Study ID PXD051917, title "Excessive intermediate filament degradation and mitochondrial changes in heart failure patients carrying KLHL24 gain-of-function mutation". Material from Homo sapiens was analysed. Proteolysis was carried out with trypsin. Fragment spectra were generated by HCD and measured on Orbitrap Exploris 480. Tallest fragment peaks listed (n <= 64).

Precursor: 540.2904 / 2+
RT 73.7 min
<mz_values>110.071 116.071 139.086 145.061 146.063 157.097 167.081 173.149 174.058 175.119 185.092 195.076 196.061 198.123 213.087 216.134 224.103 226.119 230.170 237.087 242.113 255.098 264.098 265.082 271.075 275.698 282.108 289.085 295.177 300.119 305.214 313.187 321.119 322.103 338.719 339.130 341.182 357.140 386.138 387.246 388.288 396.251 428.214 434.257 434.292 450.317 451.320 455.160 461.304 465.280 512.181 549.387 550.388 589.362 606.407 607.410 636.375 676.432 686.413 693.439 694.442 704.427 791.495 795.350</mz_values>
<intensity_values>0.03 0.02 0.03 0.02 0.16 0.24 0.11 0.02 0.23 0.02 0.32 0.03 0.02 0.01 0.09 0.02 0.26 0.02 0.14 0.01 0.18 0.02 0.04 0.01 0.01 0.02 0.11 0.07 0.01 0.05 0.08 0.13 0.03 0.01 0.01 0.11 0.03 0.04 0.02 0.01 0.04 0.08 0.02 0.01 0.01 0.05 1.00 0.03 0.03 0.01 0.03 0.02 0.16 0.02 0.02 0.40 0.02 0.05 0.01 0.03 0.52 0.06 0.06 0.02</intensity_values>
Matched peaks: 451.320 y1 | 550.388 y2 | 607.410 y3 | 694.442 y4 | 791.495 y5 | 396.251 y5^2+ | 174.058 b1 | 289.085 b2 | 386.138 b3 | 434.292 y1-NH3 | 676.432 y4-H2O | 338.719 y4-H2O^2+ | 387.246 y5-H2O^2+ | 271.075 b2-H2O | 455.160 b4-H2O | 512.181 b5-H2O | 146.063 a1 | 145.061 int(SG) | 157.097 int(GV) | 167.081 int(PS-H2O) | 185.092 int(PS) | 213.087 int(DP) | 224.103 int(PSG-H2O) | 242.113 int(PSG) | 282.108 int(DPS-H2O) | 300.119 int(DPS) | 341.182 int(PSGV) | 357.140 int(DPSG) | 305.214 cleaved tag
Possible sequences:
- [Acetyl]-MDPSGVK[TMTpro] 0.99
Theoretical neutral mass: 1078.5653 Da; Precursor error: +0.8 ppm; Protein match: Spectrin alpha chain, non-erythrocytic 1 (SPTAN1, Q13813); Residues: 1-7; Stretches of unproven order: none